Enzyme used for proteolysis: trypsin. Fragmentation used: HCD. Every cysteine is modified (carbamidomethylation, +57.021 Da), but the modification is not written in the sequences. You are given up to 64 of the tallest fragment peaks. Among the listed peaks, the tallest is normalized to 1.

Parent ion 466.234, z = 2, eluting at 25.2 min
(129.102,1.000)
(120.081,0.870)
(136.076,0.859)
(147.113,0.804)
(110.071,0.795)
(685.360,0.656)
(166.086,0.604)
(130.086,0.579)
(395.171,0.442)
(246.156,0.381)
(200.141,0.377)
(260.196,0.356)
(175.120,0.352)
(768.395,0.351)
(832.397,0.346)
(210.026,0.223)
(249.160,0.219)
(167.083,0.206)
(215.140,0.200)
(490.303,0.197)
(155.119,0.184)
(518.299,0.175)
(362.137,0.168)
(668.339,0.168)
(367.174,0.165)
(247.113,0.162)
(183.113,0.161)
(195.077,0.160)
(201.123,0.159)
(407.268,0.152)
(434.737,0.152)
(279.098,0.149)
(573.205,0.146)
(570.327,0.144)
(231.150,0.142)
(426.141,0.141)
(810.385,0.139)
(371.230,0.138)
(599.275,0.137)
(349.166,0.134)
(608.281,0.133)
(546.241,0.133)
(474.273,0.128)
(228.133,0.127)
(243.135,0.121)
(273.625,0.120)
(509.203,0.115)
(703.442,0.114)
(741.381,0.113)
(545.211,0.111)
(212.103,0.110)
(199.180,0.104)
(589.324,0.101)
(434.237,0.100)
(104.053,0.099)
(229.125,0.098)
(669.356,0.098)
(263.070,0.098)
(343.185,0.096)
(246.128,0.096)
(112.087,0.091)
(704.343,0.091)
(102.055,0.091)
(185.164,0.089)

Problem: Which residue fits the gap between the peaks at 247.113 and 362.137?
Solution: That is a gap of 115.024, so it matches aspartate (D) (residue mass 115.027).

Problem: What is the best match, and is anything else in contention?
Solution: {"VM(ox)DYFIK": 0.99}

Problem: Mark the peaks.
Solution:
- y_1+, 147.11
- y_2+, 260.20
- y_3+, 407.27
- y_4+, 570.33
- y_5+, 685.36
- y_5++, 343.19
- y_6+, 832.40
- b_2+, 247.11
- b_3+, 362.14
- y_1-H2O+, 129.10
- y_1-NH3+, 130.09
- y_5-NH3+, 668.34
- y_6-CH4SO+, 768.40
- b_2-CH4SO+, 183.11
- precursor-CH4SO++, 434.24
- internal M(ox)DYF, 573.21
- imm. M, 104.05
- imm. F, 120.08
- imm. Y, 136.08

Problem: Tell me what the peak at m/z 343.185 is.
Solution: The ion y_5++ gives the peak at m/z 343.185; it corresponds to the last 5 residues (DYFIK), charge 2+.

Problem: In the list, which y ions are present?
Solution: y1, y2, y3, y4, y5 and y6.

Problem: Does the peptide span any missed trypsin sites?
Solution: It has none.